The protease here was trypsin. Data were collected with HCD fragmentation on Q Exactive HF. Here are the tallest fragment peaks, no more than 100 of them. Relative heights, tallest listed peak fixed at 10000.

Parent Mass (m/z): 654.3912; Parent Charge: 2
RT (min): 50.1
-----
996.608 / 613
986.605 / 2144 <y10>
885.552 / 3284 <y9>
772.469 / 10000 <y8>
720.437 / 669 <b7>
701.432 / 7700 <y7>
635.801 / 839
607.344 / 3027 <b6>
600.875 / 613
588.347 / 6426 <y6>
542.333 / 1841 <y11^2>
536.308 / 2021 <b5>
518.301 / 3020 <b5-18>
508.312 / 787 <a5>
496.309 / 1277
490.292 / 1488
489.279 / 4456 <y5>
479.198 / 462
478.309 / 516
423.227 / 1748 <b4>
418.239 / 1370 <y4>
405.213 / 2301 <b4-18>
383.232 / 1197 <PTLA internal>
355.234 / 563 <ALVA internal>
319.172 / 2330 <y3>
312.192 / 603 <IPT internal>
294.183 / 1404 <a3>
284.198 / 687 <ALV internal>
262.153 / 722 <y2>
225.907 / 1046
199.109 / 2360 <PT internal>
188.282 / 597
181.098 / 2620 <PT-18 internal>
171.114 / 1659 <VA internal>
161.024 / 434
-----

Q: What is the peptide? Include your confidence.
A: (-17.03)-QIPTLALVAVGSR
Confidence in the match: 0.99